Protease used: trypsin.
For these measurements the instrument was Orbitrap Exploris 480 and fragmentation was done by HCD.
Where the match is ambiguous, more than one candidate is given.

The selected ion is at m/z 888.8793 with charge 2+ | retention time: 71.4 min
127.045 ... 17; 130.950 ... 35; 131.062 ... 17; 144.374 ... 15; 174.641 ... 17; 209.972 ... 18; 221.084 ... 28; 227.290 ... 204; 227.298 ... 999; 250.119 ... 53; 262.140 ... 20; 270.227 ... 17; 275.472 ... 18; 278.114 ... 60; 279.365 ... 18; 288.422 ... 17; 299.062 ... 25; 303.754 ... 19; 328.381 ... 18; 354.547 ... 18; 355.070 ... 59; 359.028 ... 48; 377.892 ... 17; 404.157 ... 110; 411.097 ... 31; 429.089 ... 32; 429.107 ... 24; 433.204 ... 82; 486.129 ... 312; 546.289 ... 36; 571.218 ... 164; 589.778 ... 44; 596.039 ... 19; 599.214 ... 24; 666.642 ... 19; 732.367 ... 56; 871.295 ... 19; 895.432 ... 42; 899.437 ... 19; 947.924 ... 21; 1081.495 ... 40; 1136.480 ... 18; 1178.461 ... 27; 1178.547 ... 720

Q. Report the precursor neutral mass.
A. By the relation M = (m/z − 1.00728) × 2, M is 1775.744 Da.

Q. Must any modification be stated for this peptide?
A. Yes, report trioxidation on C3.

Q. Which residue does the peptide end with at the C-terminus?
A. K, that is, lysine.

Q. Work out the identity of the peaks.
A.
1178.55: y10
486.13: b4
571.22: a5
433.20: y4
278.11: b2
732.37: y6
250.12: a2
589.78: y10(2+)
895.43: y7
1081.50: y9
546.29: y5
411.10: b3-H2O
599.21: b5
429.11: b3
262.14: y2

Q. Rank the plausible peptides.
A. NYC[+47.9847]GLPGEYWLGNDK
Confidence: probable, 90%

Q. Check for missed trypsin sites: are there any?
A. Zero missed sites.

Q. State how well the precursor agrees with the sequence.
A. Computed m/z 888.8803, giving -1.2 ppm error.